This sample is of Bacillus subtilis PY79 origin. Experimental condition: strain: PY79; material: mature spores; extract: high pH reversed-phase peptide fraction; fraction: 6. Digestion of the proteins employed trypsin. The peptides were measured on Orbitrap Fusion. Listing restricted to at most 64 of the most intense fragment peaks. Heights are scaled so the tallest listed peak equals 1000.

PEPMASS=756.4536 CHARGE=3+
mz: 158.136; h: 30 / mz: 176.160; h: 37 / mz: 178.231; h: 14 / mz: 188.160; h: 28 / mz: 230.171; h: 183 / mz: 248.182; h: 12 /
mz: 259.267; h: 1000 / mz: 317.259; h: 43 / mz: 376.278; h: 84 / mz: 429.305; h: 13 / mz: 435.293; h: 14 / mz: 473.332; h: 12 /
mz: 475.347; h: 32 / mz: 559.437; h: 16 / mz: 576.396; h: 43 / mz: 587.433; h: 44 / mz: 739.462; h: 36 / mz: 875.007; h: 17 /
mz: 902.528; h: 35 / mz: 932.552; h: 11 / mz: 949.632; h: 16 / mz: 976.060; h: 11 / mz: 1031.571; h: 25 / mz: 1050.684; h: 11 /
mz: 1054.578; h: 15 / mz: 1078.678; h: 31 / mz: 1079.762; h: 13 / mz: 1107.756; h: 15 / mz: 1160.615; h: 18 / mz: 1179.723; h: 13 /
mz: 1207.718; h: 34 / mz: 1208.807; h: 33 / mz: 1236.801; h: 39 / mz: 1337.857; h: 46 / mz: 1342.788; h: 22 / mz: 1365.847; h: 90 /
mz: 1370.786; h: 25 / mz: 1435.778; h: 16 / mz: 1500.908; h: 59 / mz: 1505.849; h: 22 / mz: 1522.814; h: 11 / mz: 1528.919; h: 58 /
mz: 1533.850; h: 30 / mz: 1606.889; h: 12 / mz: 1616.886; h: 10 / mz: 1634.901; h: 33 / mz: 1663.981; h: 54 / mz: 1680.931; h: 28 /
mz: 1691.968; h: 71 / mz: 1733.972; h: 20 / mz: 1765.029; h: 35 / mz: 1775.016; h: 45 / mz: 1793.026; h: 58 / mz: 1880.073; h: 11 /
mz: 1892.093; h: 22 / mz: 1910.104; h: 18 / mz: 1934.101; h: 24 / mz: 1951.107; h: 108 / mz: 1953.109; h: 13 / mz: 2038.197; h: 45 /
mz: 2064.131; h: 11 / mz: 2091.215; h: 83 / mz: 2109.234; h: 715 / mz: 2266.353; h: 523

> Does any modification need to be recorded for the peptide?
Yes, report a TMT 6/10/11-plex tag on the N-terminus, a TMT 6/10/11-plex tag on K1, a TMT 6/10/11-plex tag on K3 and a TMT 6/10/11-plex tag on K10.

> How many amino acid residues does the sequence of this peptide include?
Length: 10 residues.

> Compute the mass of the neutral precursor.
2266.339 Da; that is (m/z − 1.00728) times 3.

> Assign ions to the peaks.
230.17 [cleaved tag], 376.28 [y1], 475.35 [y2], 559.44 [a1], 576.40 [y3], 587.43 [b1], 739.46 [y4], 902.53 [y5], 1031.57 [y6], 1079.76 [a3], 1107.76 [b3], 1160.62 [y7], 1208.81 [a4], 1236.80 [b4], 1337.86 [a5], 1365.85 [b5], 1500.91 [a6], 1528.92 [b6], 1663.98 [a7], 1680.93 [y9], 1691.97 [b7], 1765.03 [a8], 1775.02 [b8-H2O], 1793.03 [b8], 1892.09 [b9]

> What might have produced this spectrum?
- [+229.1629]-K[+229.1629]YK[+229.1629]EEYYTVK[+229.1629] | 0.99

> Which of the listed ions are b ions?
b1, b3, b4, b5, b6, b7, b8 and b9.